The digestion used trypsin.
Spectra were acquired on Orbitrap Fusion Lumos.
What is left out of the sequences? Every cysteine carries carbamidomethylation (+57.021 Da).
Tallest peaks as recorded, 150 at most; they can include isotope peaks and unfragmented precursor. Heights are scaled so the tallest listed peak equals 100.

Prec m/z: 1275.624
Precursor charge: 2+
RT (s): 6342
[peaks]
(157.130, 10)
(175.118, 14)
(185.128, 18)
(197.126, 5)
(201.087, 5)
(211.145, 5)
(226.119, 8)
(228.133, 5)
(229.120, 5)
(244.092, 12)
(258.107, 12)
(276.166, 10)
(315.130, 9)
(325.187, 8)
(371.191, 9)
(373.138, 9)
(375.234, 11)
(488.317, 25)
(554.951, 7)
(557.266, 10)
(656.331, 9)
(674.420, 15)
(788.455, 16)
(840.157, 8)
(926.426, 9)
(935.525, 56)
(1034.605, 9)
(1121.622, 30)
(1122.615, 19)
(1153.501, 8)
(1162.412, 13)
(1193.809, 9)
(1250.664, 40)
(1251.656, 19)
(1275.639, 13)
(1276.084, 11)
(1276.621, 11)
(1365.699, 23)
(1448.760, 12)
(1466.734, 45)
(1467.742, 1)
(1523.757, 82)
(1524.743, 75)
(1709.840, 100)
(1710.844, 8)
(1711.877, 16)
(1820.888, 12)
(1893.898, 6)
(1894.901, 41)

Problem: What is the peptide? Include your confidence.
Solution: ALVDAGEGQWGTDESVFNSVLVTR
Confidence: secure

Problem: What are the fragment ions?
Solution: 157.13 = a2, 175.12 = y1, 185.13 = b2, 244.09 = int. DAG, 258.11 = int. AGE, 276.17 = y2, 315.13 = int. EGQ, 375.23 = y3, 488.32 = y4, 656.33 = b7, 674.42 = y6, 788.46 = y7, 935.53 = y8, 1034.61 = y9, 1121.62 = y10, 1250.66 = y11, 1365.70 = y12, 1448.76 = y13-H2O, 1466.73 = y13, 1467.74 = y13 13C, 1523.76 = y14, 1709.84 = y15, 1710.84 = y15 13C, 1820.89 = y16-NH3, 1894.90 = y17

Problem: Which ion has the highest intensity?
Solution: The ion observed at m/z 1709.840 is y15. It represents the last 15 residues (WGTDESVFNSVLVTR), charge 1+.

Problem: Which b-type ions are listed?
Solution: b2 and b7.

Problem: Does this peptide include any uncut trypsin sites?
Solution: None were missed.

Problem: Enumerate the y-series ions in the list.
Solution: y1, y2, y3, y4, y6, y7, y8, y9, y10, y11, y12, y13, y14, y15 and y17.